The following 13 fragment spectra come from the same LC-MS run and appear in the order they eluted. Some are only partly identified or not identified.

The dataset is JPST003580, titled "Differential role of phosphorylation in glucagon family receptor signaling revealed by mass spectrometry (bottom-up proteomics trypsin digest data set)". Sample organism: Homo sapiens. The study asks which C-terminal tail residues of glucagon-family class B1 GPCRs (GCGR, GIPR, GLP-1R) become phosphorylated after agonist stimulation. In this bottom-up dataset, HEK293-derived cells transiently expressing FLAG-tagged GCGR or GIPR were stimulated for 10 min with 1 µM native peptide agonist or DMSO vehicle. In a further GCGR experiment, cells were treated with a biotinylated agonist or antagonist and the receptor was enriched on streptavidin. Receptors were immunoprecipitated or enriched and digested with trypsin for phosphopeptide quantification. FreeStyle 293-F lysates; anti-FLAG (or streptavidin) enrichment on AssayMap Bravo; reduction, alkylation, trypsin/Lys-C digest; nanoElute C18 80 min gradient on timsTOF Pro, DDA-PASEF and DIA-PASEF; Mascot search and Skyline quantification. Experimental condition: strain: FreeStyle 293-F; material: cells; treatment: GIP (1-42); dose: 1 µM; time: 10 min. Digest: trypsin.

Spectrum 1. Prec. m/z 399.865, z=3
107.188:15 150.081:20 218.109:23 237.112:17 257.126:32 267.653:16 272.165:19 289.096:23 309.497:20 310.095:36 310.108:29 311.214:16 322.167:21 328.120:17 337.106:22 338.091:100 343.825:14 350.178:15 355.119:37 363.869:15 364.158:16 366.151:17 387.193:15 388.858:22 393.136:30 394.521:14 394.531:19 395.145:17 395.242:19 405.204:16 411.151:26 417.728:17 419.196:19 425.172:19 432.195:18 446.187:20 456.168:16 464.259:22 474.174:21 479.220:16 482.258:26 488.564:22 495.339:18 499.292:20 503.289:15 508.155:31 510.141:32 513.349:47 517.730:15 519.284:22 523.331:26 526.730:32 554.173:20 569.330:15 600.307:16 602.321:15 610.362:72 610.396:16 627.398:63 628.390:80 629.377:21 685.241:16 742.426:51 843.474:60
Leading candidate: C(+57.02)GHTN(+0.98)NLRPK
Match probability: 50%
Next best: C(+57.02)GHTNN(+0.98)LRPK - 40%
The doubt is over which residue is modified.
Labelled peaks (top candidate):
y4: 513.349
y5: 627.398
y6: 742.426
y7: 843.474
y9(2+): 519.284
b3: 355.119
b4: 456.168
b6: 685.241
y8-NH3(2+): 482.258
b3-H2O: 337.106
b5-NH3: 554.173
b9-NH3(2+): 517.730

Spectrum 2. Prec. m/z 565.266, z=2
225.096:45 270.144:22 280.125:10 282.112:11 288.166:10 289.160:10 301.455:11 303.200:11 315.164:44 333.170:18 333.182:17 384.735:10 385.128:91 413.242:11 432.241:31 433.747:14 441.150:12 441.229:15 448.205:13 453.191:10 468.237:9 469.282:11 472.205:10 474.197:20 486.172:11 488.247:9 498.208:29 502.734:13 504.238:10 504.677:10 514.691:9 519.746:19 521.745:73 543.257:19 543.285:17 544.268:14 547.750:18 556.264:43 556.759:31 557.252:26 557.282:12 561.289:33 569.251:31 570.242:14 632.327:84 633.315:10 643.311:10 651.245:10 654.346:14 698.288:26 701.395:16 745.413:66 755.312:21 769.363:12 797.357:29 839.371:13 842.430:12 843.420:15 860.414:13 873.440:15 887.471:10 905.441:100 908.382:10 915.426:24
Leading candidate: SHC(+57.02)IAEVE(+57.02)K
Match probability: 70%
Labelled peaks:
y2: 333.182
y3: 432.241
y4: 561.289
y5: 632.327
y6: 745.413
y7: 905.441
y8(2+): 521.745
b2: 225.096
b3: 385.128
b4: 498.208
b5: 569.251
b6: 698.288
b7: 797.357
y2-H2O: 315.164
y4-H2O: 543.285
y4-NH3: 544.268
a7: 769.363
prec-H2O(2+): 556.264
prec-NH3(2+): 556.759
internal-C(+57.02)IAE: 474.197

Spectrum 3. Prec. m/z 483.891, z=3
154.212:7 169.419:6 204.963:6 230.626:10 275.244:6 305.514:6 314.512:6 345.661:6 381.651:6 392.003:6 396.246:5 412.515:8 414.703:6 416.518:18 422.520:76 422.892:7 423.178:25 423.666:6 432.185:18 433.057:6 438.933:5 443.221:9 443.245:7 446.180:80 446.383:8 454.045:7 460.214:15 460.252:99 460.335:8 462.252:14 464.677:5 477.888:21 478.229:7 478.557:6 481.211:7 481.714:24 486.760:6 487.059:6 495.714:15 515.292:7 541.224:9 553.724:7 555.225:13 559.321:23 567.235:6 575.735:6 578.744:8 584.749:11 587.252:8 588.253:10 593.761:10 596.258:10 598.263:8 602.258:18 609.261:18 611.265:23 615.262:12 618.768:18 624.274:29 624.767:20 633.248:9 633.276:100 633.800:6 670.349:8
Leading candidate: ALPSGSGPGEVPTSR + a calcium ion in place of two protons (+37.947 Da) (site open)
Match probability: 40%
Labelled peaks:
y4: 460.252
y5: 559.321
y12(2+): 584.749
y13(2+): 633.276
y13(3+): 422.520
y14(3+): 460.214
y4-NH3: 443.221
y8-NH3(2+): 432.185
y13-H2O(2+): 624.274
y13-NH3(2+): 624.767
prec-H2O(3+): 477.888

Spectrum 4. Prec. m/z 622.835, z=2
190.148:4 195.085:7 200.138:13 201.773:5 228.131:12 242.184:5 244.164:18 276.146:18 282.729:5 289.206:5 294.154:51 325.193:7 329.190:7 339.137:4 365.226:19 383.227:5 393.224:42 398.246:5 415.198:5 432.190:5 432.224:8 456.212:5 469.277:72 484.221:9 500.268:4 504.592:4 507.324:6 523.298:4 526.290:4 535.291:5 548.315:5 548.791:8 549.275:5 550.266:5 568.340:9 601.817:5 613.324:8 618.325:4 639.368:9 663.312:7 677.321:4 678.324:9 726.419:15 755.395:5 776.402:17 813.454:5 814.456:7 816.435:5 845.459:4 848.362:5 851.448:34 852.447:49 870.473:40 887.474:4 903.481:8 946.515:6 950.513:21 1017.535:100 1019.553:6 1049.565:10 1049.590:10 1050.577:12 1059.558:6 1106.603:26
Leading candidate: (+57.02)-GIFGSSAVPQPK
Match probability: 60%
Labelled peaks:
y2: 244.164
y4: 469.277
y5: 568.340
y7: 726.419
y8: 813.454
y9: 870.473
y10: 1017.535
b2: 228.131
b4: 432.224
b7: 677.321
b8: 776.402
y9-H2O: 852.447
y10-H2O(2+): 500.268
a2: 200.138

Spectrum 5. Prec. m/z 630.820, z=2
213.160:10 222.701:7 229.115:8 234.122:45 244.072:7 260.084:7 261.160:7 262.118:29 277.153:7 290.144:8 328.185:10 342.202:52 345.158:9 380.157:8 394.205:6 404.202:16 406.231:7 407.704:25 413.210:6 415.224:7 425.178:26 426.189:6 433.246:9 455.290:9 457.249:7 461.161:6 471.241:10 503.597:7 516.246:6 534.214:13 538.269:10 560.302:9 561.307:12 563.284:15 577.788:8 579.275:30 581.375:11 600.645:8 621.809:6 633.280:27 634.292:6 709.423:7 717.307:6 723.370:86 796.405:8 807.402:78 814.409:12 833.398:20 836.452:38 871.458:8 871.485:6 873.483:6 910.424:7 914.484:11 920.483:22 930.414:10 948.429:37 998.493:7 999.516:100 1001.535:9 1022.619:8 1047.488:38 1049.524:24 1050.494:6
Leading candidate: (+57.02)-GFYIYQEGVK
Match probability: 30%
Labelled peaks:
y5: 560.302
y6: 723.370
y7: 836.452
y8: 999.516
b2: 262.118
b3: 425.178
b4: 538.269
y4-NH3: 415.224
a2: 234.122
prec-H2O(2+): 621.809

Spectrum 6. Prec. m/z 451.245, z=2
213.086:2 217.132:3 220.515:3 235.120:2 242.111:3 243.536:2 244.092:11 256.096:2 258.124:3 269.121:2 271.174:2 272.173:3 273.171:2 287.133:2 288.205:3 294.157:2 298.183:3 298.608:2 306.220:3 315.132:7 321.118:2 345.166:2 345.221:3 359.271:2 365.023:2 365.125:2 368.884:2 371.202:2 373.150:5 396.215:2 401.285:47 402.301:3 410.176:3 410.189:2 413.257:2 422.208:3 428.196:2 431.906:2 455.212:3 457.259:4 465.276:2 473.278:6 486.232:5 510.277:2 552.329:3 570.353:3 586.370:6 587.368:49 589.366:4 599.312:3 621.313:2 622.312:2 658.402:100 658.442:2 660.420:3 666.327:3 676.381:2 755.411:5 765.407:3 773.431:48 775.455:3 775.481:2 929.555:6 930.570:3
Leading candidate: (+57.02)-ADAWLLR
Match probability: 85%
PTMs: carbamidomethylation on the N-terminus
Bond coverage: 5 of 6
Labelled peaks:
y2: 288.205
y3: 401.285
y4: 587.368
y5: 658.402
y6: 773.431
b2: 244.092
b3: 315.132
y2-NH3: 271.174
y6-H2O: 755.411
a3: 287.133
internal-AW: 258.124
internal-DAW: 373.150
internal-WLL: 413.257
internal-DAWL: 486.232

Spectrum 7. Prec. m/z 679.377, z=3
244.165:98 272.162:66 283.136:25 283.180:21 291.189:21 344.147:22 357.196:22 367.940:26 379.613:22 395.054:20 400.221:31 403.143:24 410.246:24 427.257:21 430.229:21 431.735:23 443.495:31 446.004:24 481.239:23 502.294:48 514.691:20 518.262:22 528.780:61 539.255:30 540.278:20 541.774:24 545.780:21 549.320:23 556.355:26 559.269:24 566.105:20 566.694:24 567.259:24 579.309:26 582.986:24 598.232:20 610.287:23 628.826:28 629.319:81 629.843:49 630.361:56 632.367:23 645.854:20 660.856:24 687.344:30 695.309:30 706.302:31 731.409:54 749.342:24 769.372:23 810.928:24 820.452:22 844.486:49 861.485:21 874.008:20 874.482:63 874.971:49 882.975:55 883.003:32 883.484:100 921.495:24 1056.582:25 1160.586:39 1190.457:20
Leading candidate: (+57.02)-TIQVENSHLILTGAGALNK
Match probability: 35%
Labelled peaks:
y5: 502.294
y7: 630.361
y8: 731.409
y9: 844.486
y17(2+): 882.975
b2: 272.162
b3: 400.221
b9(2+): 540.278
y8-H2O(2+): 357.196
y17-NH3(2+): 874.482
a2: 244.165
y17(2+) M+1: 883.484

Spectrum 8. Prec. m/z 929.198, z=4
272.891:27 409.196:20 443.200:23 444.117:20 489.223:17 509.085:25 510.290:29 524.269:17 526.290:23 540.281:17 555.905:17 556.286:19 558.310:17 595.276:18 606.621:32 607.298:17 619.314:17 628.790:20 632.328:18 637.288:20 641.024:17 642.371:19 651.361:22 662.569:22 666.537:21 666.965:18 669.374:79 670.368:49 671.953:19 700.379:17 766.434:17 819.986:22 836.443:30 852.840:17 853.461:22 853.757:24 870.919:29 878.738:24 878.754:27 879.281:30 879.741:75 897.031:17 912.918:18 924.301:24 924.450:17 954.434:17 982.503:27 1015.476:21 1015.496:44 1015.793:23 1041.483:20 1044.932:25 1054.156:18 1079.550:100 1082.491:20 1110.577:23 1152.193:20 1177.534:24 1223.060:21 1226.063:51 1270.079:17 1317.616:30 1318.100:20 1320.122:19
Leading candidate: SFAHLLPSPEPSPEGSYVGQ(+0.98)HSQGLGGHYADSYLK
Match probability: 35%
Next best: SFAHLLPSPEPSPEGSYVGQHSQ(+0.98)GLGGHYADSYLK - 25%; SFAHLLPSPEPSPEGSYVGQHSQGLGGHYADSYLK at M+1 - 15%
Labelled peaks (top candidate):
y4: 510.290
y22(2+): 1177.534
y23(2+): 1226.063
y25(2+): 1318.100
y27(3+): 954.434
y29(3+): 1015.793
b4: 443.200
b5: 556.286
b6: 669.374
b7: 766.434
b8: 853.461
b10: 1079.550
b10(2+): 540.281
b12(2+): 632.328
b20(2+): 1041.483
b33(3+): 1152.193
y5-H2O: 607.298
b6-H2O: 651.361

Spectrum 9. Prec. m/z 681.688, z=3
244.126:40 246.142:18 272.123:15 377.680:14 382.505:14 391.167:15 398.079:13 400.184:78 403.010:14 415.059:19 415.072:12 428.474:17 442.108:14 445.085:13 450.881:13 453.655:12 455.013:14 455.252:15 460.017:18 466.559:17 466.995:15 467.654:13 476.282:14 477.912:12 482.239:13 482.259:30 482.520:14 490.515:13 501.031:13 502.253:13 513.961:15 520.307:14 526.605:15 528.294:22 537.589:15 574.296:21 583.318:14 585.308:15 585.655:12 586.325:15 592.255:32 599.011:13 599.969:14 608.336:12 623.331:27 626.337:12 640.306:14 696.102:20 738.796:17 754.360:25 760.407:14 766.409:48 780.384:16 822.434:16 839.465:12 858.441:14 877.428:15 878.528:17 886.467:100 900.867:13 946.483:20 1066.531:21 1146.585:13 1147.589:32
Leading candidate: (+57.02)-DVQIGDIVTVGEC(+57.02)RPLSK
Match probability: 35%
Labelled peaks:
y6: 760.407
y8: 946.483
y10: 1146.585
y11(2+): 623.331
y15(2+): 822.434
y16(2+): 886.467
b2: 272.123
b3: 400.184
b7-H2O: 780.384
a2: 244.126

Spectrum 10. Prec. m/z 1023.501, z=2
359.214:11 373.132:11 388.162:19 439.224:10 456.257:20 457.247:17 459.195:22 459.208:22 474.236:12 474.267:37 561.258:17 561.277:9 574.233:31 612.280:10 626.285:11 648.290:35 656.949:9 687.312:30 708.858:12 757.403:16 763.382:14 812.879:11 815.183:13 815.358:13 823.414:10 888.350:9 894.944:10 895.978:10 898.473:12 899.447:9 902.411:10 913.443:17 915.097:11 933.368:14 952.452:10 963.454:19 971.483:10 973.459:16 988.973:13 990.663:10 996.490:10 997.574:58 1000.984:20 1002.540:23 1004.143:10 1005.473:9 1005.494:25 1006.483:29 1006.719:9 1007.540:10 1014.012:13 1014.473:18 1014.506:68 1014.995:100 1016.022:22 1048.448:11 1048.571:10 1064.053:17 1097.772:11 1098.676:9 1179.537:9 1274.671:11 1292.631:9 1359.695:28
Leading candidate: (+57.02)-AMQADISQAAQILSSDPSR
Match probability: 75%
Labelled peaks:
y4: 474.236
y5: 561.258
y6: 648.290
y9: 1002.540
y13: 1359.695
b3: 388.162
b4: 459.208
b5: 574.233
b6: 687.312
b8: 902.411
b9: 973.459
prec-H2O(2+): 1014.506
prec-NH3(2+): 1014.995

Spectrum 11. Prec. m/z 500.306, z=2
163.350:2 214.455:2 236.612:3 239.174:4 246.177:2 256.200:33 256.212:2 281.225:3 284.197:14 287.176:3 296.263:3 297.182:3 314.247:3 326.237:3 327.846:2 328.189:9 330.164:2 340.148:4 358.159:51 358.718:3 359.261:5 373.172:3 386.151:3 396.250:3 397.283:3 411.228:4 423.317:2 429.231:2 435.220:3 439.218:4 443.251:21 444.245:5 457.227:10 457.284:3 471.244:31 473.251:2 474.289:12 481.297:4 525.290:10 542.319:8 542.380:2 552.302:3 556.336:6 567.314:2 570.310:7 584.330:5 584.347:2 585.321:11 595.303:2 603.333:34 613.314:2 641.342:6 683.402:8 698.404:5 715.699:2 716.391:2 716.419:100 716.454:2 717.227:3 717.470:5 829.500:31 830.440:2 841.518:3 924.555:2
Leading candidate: (+57.02)-LLLEDLVK
Match probability: 85%
PTMs: carbamidomethylation on the N-terminus
Bond coverage: 6 of 7
Labelled peaks:
y2: 246.177
y3: 359.261
y4: 474.289
y5: 603.333
y6: 716.419
y6(2+): 358.718
y7: 829.500
b2: 284.197
b3: 397.283
b5: 641.342
y5-H2O: 585.321
y6-H2O: 698.404
a2: 256.200
internal-LED-H2O: 340.148
internal-LED: 358.159
internal-EDLV: 457.227
internal-LLED: 471.244

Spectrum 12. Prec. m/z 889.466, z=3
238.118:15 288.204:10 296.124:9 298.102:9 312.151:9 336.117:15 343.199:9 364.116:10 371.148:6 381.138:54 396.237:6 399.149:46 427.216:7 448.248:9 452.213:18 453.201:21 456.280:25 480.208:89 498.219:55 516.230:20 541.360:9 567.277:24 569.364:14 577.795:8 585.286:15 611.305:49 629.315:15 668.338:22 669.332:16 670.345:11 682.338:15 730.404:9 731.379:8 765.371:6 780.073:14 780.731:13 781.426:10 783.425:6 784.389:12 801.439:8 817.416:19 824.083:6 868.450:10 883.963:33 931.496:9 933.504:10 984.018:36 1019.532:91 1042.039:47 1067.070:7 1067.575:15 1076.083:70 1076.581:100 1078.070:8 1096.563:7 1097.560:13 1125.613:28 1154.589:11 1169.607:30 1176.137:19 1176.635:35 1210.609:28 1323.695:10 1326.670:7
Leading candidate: (+57.02)-EETVLATVQALQTASHLSQQADLR
Match probability: 40%
Next best: EE(+57.02)TVLATVQALQTASHLSQQADLR - 15%; E(+57.02)ETVLATVQALQTASHLSQQADLR - 15%
The doubt is over which residue is modified.
Labelled peaks (top candidate):
y2: 288.204
y7: 817.416
y9: 1067.575
y10: 1154.589
y10(2+): 577.795
y12: 1326.670
y16(2+): 883.963
y17(2+): 933.504
y18(2+): 984.018
y19(2+): 1019.532
y20(2+): 1076.083
y21(2+): 1125.613
y22(2+): 1176.137
b4: 516.230
b5: 629.315
y20-H2O(2+): 1067.070
b2-H2O: 298.102
b3-H2O: 399.149
b4-H2O: 498.219
b5-H2O: 611.305
b6-H2O: 682.338
b12-NH3: 1323.695
internal-LQT: 343.199
y20(2+) M+1: 1076.581
y22(2+) M+1: 1176.635

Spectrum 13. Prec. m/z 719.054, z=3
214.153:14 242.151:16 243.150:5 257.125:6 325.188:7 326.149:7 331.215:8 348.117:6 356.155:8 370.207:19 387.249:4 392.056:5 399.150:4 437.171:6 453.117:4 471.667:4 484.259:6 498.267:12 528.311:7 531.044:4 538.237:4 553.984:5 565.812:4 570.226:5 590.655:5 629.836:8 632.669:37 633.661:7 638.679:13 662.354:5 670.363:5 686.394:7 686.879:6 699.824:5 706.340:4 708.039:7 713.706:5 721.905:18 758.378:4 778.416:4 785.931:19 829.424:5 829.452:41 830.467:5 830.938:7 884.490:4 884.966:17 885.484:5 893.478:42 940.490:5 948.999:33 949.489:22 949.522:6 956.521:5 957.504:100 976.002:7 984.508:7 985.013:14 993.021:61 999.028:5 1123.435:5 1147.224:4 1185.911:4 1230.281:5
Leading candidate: (+57.02)-LAQQSQALQELISELDRR
Match probability: 85%
PTMs: carbamidomethylation on the N-terminus
Bond coverage: 10 of 17
Labelled peaks:
y2: 331.215
y9(2+): 565.812
y10(2+): 629.836
y11(2+): 686.394
y12(2+): 721.905
y13(2+): 785.931
y14(2+): 829.452
y15(2+): 893.478
y16(2+): 957.504
y17(2+): 993.021
y17(3+): 662.354
b2: 242.151
b3: 370.207
b4: 498.267
y5-H2O: 670.363
y6-NH3: 758.378
y15-NH3(2+): 884.966
y16-NH3(2+): 948.999
y17-NH3(2+): 984.508
a2: 214.153
internal-QQ: 257.125
y17-NH3(2+) M+1: 985.013